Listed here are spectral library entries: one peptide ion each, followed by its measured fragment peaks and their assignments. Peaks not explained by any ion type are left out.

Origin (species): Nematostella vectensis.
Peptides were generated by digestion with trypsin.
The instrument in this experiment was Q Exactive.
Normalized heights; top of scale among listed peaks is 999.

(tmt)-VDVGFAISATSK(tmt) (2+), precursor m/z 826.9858
120.081	75	Imm-F
230.170	999	whole tag
276.134	19	internal-GFA
301.243	246	a1
329.238	308	b1
376.275	329	y1
444.264	762	b2
463.306	184	y2
515.337	65	a3
543.333	174	b3
564.354	171	y3
600.354	189	b4
635.391	133	y4
704.413	22	y5-H2O
722.423	337	y5
790.464	44	a6
817.977	103	precursor-H2O^2+
818.458	318	b6
835.506	159	y6
906.543	160	y7
931.542	200	b7
1000.564	32	b8-H2O
1018.574	87	b8
1053.611	70	y8
1071.596	47	b9-H2O
1089.612	58	b9
1092.625	18	y9-H2O
1110.632	267	y9
1190.658	44	b10
1209.701	164	y10
1259.684	18	b11-H2O
1277.695	18	b11
1324.727	174	y11
P(correct): 99%